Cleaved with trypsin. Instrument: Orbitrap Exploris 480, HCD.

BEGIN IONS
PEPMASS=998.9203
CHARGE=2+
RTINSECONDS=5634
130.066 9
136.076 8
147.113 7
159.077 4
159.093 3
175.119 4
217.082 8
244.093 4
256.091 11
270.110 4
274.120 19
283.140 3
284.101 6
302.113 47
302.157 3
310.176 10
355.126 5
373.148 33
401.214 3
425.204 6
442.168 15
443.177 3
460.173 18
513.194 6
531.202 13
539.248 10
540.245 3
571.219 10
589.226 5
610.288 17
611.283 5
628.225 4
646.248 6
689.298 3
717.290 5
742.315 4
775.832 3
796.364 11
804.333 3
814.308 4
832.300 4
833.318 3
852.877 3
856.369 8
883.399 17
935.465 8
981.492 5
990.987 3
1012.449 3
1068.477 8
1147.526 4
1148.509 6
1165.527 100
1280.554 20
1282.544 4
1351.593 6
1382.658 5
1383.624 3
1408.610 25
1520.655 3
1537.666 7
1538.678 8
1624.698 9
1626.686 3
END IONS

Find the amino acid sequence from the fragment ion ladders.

Precursor (2+) at m/z 998.9203: neutral mass 1995.826 Da.

y-ion series, C-terminus onward, starting at 19.018 (water plus a proton):
y1 147.113: +128.095 = K
y2 310.176: +163.063 = Y
y3 425.204: +115.028 = D
y4 539.248: +114.044 = N
y5 610.288: +71.040 = A
y6 796.364: +186.076 = W
y7 883.399: +87.035 = S
y9 1068.477: +185.078 = possibly A + N, or G + Q (order not shown)
y10 1165.527: +97.050 = P
y11 1280.554: +115.027 = D
y12 1351.593: +71.039 = A
y13 1408.610: +57.017 = G
y14 1537.666: +129.056 = E
y15 1624.698: +87.032 = S
From the last y ion to the whole peptide (MH+): 372.14 = a gap that this step does not resolve

b ladder (N-terminus first), start = proton (1.007):
b2 302.113: +301.106 = possibly D + W (order not shown)
b3 373.148: +71.035 = A
b5 589.226: +216.078 = possibly D + T, or E + S (order not shown)
b6 646.248: +57.022 = G
b7 717.290: +71.042 = A
b8 832.300: +115.010 = D

Reading, N- to C-terminus: {301.106}ASEGADP{185.078}SWANDYK (unresolved stretches are given as masses).

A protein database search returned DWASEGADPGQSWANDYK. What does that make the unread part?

301.106 Da is DW, whose residues add up to 301.106.
185.078 Da is GQ, whose residues add up to 185.080.
Peptide mass: 1995.823 Da (calculated).

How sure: 99%
Peak assignments:
- 136.08: Imm-Y
- 147.11: y1+
- 159.08: AS internal
- 159.09: Imm-W
- 217.08: SE internal
- 244.09: GAD internal
- 270.11: DPG internal
- 274.12: a2+
- 283.14: PGQ internal
- 284.10: b2-H2O+
- 302.11: b2+
- 310.18: y2+
- 373.15: b3+
- 425.20: y3+
- 442.17: b4-H2O+
- 539.25: y4+
- 571.22: b5-H2O+
- 589.23: b5+
- 610.29: y5+
- 646.25: b6+
- 717.29: b7+
- 796.36: y6+
- 804.33: y15-NH3++
- 814.31: b8-H2O+
- 832.30: b8+
- 883.40: y7+
- 1068.48: y9+
- 1147.53: y10-H2O+
- 1148.51: y10-NH3+
- 1165.53: y10+
- 1280.55: y11+
- 1351.59: y12+
- 1408.61: y13+
- 1520.66: y14-NH3+
- 1537.67: y14+
- 1538.68: y14+ isotope
- 1624.70: y15+